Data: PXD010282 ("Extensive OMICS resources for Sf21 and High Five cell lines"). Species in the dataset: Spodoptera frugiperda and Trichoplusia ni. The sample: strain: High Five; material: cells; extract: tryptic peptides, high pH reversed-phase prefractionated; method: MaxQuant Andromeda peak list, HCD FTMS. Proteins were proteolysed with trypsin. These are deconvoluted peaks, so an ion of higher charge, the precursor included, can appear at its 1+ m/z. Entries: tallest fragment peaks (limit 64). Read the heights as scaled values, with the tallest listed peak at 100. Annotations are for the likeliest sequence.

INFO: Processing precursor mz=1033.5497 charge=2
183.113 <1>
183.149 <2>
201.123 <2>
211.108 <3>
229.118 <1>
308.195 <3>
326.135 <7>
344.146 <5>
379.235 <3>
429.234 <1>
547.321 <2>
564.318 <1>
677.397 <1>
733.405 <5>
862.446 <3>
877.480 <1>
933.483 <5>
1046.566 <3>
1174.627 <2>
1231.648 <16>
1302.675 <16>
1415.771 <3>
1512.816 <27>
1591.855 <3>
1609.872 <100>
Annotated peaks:
1609.872	y15
1512.816	y14
1231.648	y11
1302.675	y12
326.135	b3-18
344.146	b3
933.483	y8
733.405	y6
1046.566	y9
379.235	int PPIA
308.195	int LPP
1415.771	y13
862.446	y7
211.108	b2-18
1591.855	y15-18
1174.627	y10
201.123	a2
547.321	y5
564.318	int PPIAGQ
229.118	b2
Top hit: EVDLPPIAGQLAEWGTLTR
Conf.: 99%
Modified residues: none
Chemical formula: C93H148N24O29
Precursor mass error: +0.2 ppm
Intensity explained: 97%
Backbone bonds with an ion: 13 of 18
From protein: Ubiquitin carboxyl-terminal hydrolase (LOC113503645, A0A7E5WL51)
Residues: 253-271
Organism: Trichoplusia ni
Residues whose order the peaks leave open: E1-V2, G15-R19